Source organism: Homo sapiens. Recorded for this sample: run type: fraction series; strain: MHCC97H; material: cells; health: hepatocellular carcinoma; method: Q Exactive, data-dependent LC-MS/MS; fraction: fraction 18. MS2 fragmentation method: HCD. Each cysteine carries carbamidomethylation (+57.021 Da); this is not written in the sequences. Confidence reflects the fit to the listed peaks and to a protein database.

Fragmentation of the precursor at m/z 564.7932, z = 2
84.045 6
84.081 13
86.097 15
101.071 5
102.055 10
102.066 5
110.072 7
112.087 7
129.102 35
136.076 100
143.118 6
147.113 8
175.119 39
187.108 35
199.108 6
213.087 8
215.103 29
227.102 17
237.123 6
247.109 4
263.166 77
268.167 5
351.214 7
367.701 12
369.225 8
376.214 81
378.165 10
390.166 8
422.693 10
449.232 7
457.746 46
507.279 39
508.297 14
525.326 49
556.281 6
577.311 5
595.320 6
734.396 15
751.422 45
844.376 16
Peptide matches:
1. DVYPEPPRR (confident, 99%)
Mods: none | Mass error: -0.5 ppm | Source protein: NADH dehydrogenase [ubiquinone] 1 beta subcomplex subunit 10 (NDUFB10, O96000) | Location: 8-16 | Species: Homo sapiens | Observed mass: 1127.572 Da | Order not fixed by the main ion series: P4-E5, P6-R8
Assigned peaks: 175.119 -> y1; 525.326 -> y4; 263.166 -> y4 2+; 751.422 -> y6; 376.214 -> y6 2+; 457.746 -> y7 2+; 507.279 -> y8 2+; 215.103 -> b2; 378.165 -> b3; 508.297 -> y4-NH3; 734.396 -> y6-NH3; 367.701 -> y6-NH3 2+; 449.232 -> y7-NH3 2+; 187.108 -> a2; 556.281 -> parent-NH3 2+; 199.108 -> int. PE-CO; 227.102 -> int. PE; 351.214 -> int. PPR; 390.166 -> int. YPE; 577.311 -> int. PEPPR; 84.045 -> E-H2O immonium; 102.055 -> E immonium; 112.087 -> R-NH3 immonium; 136.076 -> Y immonium